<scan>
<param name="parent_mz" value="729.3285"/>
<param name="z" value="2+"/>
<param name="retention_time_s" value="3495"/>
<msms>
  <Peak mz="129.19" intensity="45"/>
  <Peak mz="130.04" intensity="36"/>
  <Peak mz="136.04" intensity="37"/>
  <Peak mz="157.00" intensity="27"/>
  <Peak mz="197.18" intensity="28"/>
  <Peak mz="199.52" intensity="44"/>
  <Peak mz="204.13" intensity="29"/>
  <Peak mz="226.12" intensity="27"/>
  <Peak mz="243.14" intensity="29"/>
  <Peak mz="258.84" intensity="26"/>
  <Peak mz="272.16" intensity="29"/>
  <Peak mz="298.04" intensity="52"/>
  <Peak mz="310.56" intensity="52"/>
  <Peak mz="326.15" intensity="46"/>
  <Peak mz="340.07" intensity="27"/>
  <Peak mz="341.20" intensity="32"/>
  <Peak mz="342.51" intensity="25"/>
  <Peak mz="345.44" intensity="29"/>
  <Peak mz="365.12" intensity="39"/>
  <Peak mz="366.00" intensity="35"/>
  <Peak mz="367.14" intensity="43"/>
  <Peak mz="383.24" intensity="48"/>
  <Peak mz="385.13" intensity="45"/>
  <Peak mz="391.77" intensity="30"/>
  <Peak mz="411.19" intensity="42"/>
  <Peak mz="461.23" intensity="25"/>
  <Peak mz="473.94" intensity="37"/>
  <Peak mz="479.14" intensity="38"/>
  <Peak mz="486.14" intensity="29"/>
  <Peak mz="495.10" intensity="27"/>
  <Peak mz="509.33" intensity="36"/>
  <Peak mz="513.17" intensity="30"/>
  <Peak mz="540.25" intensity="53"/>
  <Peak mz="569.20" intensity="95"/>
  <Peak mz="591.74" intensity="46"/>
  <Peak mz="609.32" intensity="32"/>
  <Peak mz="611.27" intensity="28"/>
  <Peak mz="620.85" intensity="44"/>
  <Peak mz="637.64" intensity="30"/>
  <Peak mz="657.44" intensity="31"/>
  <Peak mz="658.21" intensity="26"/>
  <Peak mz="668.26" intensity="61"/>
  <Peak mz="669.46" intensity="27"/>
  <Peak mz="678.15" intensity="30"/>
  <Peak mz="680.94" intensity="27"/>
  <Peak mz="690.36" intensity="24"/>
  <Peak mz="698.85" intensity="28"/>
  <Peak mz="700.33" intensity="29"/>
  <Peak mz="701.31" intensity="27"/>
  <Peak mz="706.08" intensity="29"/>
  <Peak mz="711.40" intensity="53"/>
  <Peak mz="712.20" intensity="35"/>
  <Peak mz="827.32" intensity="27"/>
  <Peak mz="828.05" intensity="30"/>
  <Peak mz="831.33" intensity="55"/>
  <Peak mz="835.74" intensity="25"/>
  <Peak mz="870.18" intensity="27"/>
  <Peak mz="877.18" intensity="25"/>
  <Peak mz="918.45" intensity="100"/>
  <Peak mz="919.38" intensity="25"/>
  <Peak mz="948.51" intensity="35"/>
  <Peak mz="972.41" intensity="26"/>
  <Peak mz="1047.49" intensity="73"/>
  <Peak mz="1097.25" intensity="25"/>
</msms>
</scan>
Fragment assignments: 367.14 y(3); 569.20 y(5); 668.26 y(6); 831.33 y(7); 918.45 y(8); 1047.49 y(9); 298.04 b(3); 411.19 b(4); 540.25 b(5); 136.04 Imm-Y; 669.46 y(6)+i; 919.38 y(8)+i
Candidates:
1. (pyro)-QGELESYVSDGYK (almost certain, 99%)
Chemical formula: C64H92N14O25
Mass error: +4.6 ppm
Bond coverage: 7 of 12
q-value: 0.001
Measured neutral mass: 1456.642 Da

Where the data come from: The sample comes from Sus scrofa domesticus. Conditions of this sample: strain: Duroc; material: seminal plasma extracellular vesicles; method: nano-LC C18, Orbitrap Fusion Lumos, positive mode, data-dependent acquisition. Enzymatic digestion was performed using trypsin. The technique used to fragment the peptides was HCD. MS2 resolution: low (0.5 m/z tolerance).